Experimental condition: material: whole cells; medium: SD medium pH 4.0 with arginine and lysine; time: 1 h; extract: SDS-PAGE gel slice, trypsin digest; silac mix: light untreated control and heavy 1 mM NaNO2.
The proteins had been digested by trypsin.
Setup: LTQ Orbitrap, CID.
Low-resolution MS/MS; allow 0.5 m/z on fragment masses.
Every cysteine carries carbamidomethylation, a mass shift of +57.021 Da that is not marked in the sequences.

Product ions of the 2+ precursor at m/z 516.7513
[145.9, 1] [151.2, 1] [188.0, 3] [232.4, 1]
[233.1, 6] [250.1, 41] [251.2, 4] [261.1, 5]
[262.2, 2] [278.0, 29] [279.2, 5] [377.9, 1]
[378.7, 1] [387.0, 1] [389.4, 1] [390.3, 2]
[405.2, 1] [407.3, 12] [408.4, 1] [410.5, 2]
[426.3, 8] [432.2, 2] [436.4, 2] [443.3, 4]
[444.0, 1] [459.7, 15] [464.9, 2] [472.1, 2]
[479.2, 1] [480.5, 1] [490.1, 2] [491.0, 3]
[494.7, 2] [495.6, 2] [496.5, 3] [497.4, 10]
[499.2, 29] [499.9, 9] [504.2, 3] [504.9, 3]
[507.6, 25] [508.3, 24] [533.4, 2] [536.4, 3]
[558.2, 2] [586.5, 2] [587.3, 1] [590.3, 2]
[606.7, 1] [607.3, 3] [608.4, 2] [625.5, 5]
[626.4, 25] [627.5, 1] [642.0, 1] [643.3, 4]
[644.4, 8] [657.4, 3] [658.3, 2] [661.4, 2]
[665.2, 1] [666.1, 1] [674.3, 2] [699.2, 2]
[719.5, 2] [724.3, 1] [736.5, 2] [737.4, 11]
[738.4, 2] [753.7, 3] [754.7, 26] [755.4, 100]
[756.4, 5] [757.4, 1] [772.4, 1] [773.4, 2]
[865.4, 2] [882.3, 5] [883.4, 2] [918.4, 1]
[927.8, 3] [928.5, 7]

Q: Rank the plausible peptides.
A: NYEEAFQK(+4)
Est. probability: 0.99

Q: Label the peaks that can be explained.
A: y3 (426.3); y4 (497.4); y5 (626.4); y6 (755.4); y7(2+) (459.7); b2 (278.0); b3 (407.3); b4 (536.4); b5 (607.3); b7 (882.3); b6-18 (736.5); b7-17 (865.4); a2 (250.1); b6-17 or y6-18 (737.4); prec-18(2+) (507.6); y5 M+1 (627.5); y6 M+1 (756.4); b7 M+1 (883.4)

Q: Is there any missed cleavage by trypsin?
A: No missed sites.

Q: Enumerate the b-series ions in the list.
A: b2, b3, b4, b5 and b7.

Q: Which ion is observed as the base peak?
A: The signal at m/z 755.4 is annotated y6: the last 6 residues (EEAFQK), charge 1+.

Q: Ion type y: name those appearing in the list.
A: y3, y4, y5, y6 and y7.